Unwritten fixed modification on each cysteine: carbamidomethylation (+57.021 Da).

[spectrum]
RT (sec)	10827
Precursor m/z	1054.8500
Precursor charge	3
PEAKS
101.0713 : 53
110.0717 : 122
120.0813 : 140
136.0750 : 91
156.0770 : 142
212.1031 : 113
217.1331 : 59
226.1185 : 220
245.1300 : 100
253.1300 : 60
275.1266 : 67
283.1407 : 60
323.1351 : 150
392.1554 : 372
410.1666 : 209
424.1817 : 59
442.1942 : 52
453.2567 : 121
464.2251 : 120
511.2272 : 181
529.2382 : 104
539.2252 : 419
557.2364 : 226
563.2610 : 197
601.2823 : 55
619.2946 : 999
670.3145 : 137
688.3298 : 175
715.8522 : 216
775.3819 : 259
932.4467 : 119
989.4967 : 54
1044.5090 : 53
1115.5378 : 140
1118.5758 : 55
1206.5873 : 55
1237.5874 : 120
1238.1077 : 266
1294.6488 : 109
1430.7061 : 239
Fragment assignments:
ion	m/z
y(1)+	156.08
y(6)+	619.29
y(8)+	775.38
y(10)+	989.50
y(11)+	1118.58
y(14)+	1430.71
y(14)++	715.85
y(22)++	1115.54
y(24)++	1237.59
b(6)+	688.33
b(8)+	932.45
y(2)-H2O+	275.13
y(6)-H2O+	601.28
b(3)-H2O+	323.14
b(4)-H2O+	410.17
b(5)-H2O+	557.24
b(6)-H2O+	670.31
internal PN	212.10
internal PF-CO	217.13
internal PQ	226.12
internal PF	245.13
internal GGAP	283.14
internal PQSE	442.19
internal PSAAH	464.23
Imm-Q	101.07
Imm-H	110.07
Imm-F	120.08
ID: EPNSFLPFPFEQLGGAPQSETLGVPSAAHH as its M+1 isotope
How sure: 90%
Mods: none
Molecular formula: C144H209N37O44
Calculated monoisotopic mass: 3160.5254 Da
Bonds covered: 8 of 29
Protein match: mRNA-decapping enzyme 1A (DCP1A, Q9NPI6)
Organism: Homo sapiens
Observed mass: 3161.528 Da (M+1 peak)
Order not shown by the fragments: E1-L6, P7-F8, P9-A16, P17-S19, T21-L22, G23-V24, P25-H29

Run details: Sample from Homo sapiens. Experimental condition: material: prostate tissue, FFPE radical prostatectomy; method: Super-SILAC spike-in standard, Q Exactive; extract: whole cell protein extract, FASP digest, SAX fractionation. Fragmentation mode: HCD.